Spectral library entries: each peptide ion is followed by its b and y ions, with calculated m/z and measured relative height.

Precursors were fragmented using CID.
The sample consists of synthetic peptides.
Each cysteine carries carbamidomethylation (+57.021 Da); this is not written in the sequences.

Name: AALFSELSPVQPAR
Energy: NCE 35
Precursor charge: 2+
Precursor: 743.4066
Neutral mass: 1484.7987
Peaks
- 256.166 (2) [b3+]
- 343.209 (42) [y3+]
- 403.234 (3) [b4+]
- 471.267 (16) [y4+]
- 490.266 (3) [b5+]
- 498.777 (3) [y9++]
- 570.336 (2) [y5+]
- 615.828 (5) [y11++]
- 619.309 (14) [b6+]
- 667.389 (100) [y6+]
- 672.370 (7) [y12++]
- 707.888 (3) [y13++]
- 732.393 (37) [b7+]
- 754.421 (81) [y7+]
- 819.425 (39) [b8+]
- 867.505 (25) [y8+]
- 916.477 (1) [b9+]
- 996.547 (9) [y9+]
- 1015.546 (12) [b10+]
- 1083.579 (14) [y10+]
- 1143.604 (41) [b11+]
- 1230.648 (3) [y11+]
- 1240.657 (2) [b12+]
- 1311.694 (4) [b13+]

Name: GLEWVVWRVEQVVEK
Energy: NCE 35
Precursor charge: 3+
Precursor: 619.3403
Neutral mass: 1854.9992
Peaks
- 276.155 (3) [y2+]
- 300.155 (5) [b3+]
- 301.679 (1) [y5++]
- 375.224 (4) [y3+]
- 415.735 (3) [y7++]
- 474.292 (5) [y4+]
- 486.235 (8) [b4+]
- 493.785 (17) [y8++]
- 513.780 (32) [b8++]
- 563.314 (19) [b9++]
- 585.303 (20) [b5+]
- 586.825 (28) [y9++]
- 602.351 (19) [y5+]
- 627.835 (2) [b10++]
- 636.359 (54) [y10++]
- 684.372 (11) [b6+]
- 685.893 (50) [y11++]
- 691.864 (8) [b11++]
- 731.393 (12) [y6+]
- 741.399 (11) [b12++]
- 778.933 (95) [y12++]
- 790.933 (8) [b13++]
- 830.462 (16) [y7+]
- 843.454 (100) [y13++]
- 855.454 (6) [b14++]
- 870.451 (7) [b7+]
- 899.996 (1) [y14++]
- 1026.552 (2) [b8+]
- 1125.620 (1) [b9+]

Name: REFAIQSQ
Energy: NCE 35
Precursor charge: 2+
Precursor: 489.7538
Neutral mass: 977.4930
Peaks
- 147.076 (8) [y1+]
- 234.108 (56) [y2+]
- 286.151 (4) [b2+]
- 309.174 (1) [b5++]
- 362.167 (51) [y3+]
- 373.203 (7) [b6++]
- 416.719 (10) [b7++]
- 433.219 (8) [b3+]
- 475.251 (11) [y4+]
- 504.257 (14) [b4+]
- 546.288 (4) [y5+]
- 617.341 (89) [b5+]
- 693.357 (4) [y6+]
- 745.399 (100) [b6+]
- 832.431 (30) [b7+]

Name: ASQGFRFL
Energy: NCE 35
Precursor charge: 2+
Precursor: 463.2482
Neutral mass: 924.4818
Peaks
- 159.076 (5) [b2+]
- 287.135 (6) [b3+]
- 291.674 (1) [y4++]
- 344.156 (10) [b4+]
- 384.214 (100) [y6++]
- 427.730 (23) [y7++]
- 435.271 (39) [y3+]
- 491.225 (11) [b5+]
- 582.340 (20) [y4+]
- 639.361 (86) [y5+]
- 767.420 (18) [y6+]

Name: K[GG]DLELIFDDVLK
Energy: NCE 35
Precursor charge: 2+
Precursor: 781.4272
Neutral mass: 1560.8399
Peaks
- 260.197 (6) [y2+]
- 358.172 (19) [b2+]
- 359.265 (8) [y3+]
- 425.239 (1) [y7++]
- 471.256 (18) [b3+]
- 474.292 (20) [y4+]
- 544.785 (1) [b8++]
- 546.303 (1) [y9++]
- 589.319 (23) [y5+]
- 600.299 (28) [b4+]
- 602.298 (2) [b9++]
- 651.832 (4) [b10++]
- 660.358 (1) [y11++]
- 708.374 (3) [b11++]
- 713.383 (40) [b5+]
- 736.388 (100) [y6+]
- 826.467 (59) [b6+]
- 849.472 (68) [y7+]
- 962.556 (61) [y8+]
- 973.535 (16) [b7+]
- 1088.562 (11) [b8+]
- 1091.598 (37) [y9+]
- 1203.589 (10) [b9+]
- 1204.682 (53) [y10+]
- 1302.658 (11) [b10+]
- 1319.709 (6) [y11+]
- 1415.742 (14) [b11+]

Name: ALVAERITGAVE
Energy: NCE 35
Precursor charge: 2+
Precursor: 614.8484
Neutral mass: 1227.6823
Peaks
- 185.128 (4) [b2+]
- 247.129 (18) [y2+]
- 284.197 (10) [b3+]
- 318.166 (6) [y3+]
- 355.234 (10) [b4+]
- 373.214 (3) [y7++]
- 375.187 (20) [y4+]
- 427.758 (3) [b8++]
- 456.269 (6) [b9++]
- 473.254 (3) [y9++]
- 476.235 (19) [y5+]
- 484.277 (17) [b5+]
- 491.788 (45) [b10++]
- 522.788 (19) [y10++]
- 541.322 (100) [b11++]
- 579.330 (20) [y11++]
- 589.319 (4) [y6+]
- 640.378 (7) [b6+]
- 745.420 (6) [y7+]
- 753.462 (25) [b7+]
- 854.509 (64) [b8+]
- 874.463 (6) [y8+]
- 911.531 (15) [b9+]
- 945.500 (15) [y9+]
- 982.568 (59) [b10+]
- 1044.568 (5) [y10+]
- 1081.636 (19) [b11+]

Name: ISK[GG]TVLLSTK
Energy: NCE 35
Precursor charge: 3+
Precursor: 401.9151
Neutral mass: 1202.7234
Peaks
- 147.113 (2) [y1+]
- 201.123 (14) [b2+]
- 224.642 (16) [y4++]
- 248.160 (3) [y2+]
- 272.658 (8) [b4++]
- 281.184 (40) [y5++]
- 322.192 (53) [b5++]
- 330.718 (6) [y6++]
- 335.193 (54) [y3+]
- 378.734 (68) [b6++]
- 381.242 (2) [y7++]
- 435.276 (21) [b7++]
- 443.261 (5) [b3+]
- 448.277 (100) [y4+]
- 478.792 (2) [b8++]
- 502.311 (16) [y8++]
- 544.309 (9) [b4+]
- 545.827 (23) [y9++]
- 561.361 (92) [y5+]
- 643.377 (31) [b5+]
- 660.429 (4) [y6+]
- 756.461 (13) [b6+]
- 761.477 (1) [y7+]

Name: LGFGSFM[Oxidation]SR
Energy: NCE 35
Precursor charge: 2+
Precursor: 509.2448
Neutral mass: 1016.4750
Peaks
- 171.113 (3) [b2+]
- 175.119 (2) [y1+]
- 262.151 (8) [y2+]
- 318.181 (8) [b3+]
- 322.147 (2) [y5++]
- 375.203 (5) [b4+]
- 409.186 (12) [y3+]
- 424.192 (100) [y7++]
- 452.703 (12) [y8++]
- 462.235 (5) [b5+]
- 556.255 (22) [y4+]
- 609.303 (2) [b6+]
- 643.287 (24) [y5+]
- 700.308 (57) [y6+]
- 756.339 (2) [b7+]
- 847.377 (10) [y7+]
- 904.398 (13) [y8+]

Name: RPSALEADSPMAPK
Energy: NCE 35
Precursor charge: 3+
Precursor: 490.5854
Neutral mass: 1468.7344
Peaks
- 147.113 (2) [y1+]
- 244.166 (43) [y2+]
- 254.161 (4) [b2+]
- 263.161 (6) [b5++]
- 272.152 (9) [y5++]
- 315.203 (15) [y3+]
- 327.682 (27) [b6++]
- 341.193 (2) [b3+]
- 363.201 (56) [b7++]
- 373.181 (4) [y7++]
- 408.700 (16) [y8++]
- 412.230 (19) [b4+]
- 420.714 (38) [b8++]
- 446.243 (7) [y4+]
- 464.230 (54) [b9++]
- 473.221 (28) [y9++]
- 512.757 (5) [b10++]
- 525.314 (22) [b5+]
- 543.296 (23) [y5+]
- 565.282 (1) [y11++]
- 578.277 (17) [b11++]
- 608.798 (1) [y12++]
- 613.795 (100) [b12++]
- 630.328 (21) [y6+]
- 654.357 (32) [b6+]
- 657.324 (1) [y13++]
- 662.322 (7) [b13++]
- 725.394 (6) [b7+]
- 745.355 (26) [y7+]
- 816.392 (10) [y8+]
- 840.421 (4) [b8+]
- 927.453 (5) [b9+]
- 945.435 (2) [y9+]

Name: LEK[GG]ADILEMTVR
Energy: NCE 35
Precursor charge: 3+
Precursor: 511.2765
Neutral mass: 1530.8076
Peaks
- 175.119 (12) [y1+]
- 243.134 (17) [b2+]
- 253.641 (5) [y4++]
- 274.187 (14) [y2+]
- 318.163 (11) [y5++]
- 374.705 (22) [y6++]
- 375.235 (50) [y3+]
- 392.714 (16) [b6++]
- 431.247 (15) [y7++]
- 449.256 (59) [b7++]
- 485.272 (13) [b3+]
- 488.760 (17) [y8++]
- 506.276 (53) [y4+]
- 524.279 (3) [y9++]
- 556.309 (5) [b4+]
- 579.297 (23) [b9++]
- 629.821 (14) [b10++]
- 635.318 (100) [y5+]
- 645.348 (33) [y10++]
- 671.336 (13) [b5+]
- 679.355 (4) [b11++]
- 709.869 (13) [y11++]
- 748.402 (12) [y6+]
- 784.420 (41) [b6+]
- 897.504 (15) [b7+]
- 1026.547 (5) [b8+]